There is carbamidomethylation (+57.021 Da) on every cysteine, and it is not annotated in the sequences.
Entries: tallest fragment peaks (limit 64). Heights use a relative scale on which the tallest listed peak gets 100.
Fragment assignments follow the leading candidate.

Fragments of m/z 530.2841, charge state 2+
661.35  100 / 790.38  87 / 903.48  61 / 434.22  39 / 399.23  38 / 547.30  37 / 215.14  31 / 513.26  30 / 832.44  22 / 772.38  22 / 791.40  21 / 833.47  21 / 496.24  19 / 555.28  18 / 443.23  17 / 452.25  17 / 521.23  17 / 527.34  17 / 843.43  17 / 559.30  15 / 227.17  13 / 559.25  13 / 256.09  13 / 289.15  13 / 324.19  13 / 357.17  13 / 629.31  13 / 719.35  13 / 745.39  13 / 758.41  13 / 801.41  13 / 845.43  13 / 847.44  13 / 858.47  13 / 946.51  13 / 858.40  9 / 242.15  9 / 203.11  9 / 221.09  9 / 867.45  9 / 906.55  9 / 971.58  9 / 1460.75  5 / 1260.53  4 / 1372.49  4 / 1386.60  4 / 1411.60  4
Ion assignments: 399.23 (b4+), 434.22 (y3+), 443.23 (y7-H2O++), 496.24 (b5-NH3+), 513.26 (b5+), 547.30 (y4+), 661.35 (y5+), 772.38 (y6-H2O+), 867.45 (b8-H2O+), 903.48 (y7+)
First choice: GVIENIQMR 0.99
Modified residues: none
Intensity explained: 40%
Backbone bonds with an ion: 4 of 8
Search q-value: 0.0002
Neutral mass: 1058.554 Da

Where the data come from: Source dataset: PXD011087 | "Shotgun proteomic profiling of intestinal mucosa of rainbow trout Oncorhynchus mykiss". The specimen is from Oncorhynchus mykiss. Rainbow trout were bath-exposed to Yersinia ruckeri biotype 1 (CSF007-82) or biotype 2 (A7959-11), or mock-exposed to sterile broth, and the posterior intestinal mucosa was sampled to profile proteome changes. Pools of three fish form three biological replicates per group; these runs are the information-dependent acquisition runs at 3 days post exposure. The sample: material: posterior intestinal mucosa; treatment: Yersinia ruckeri biotype 1 (CSF007-82) bath exposure; time: 3 days post exposure; extract: FASP tryptic digest. enzyme=trypsin. For these measurements the instrument was TripleTOF 5600.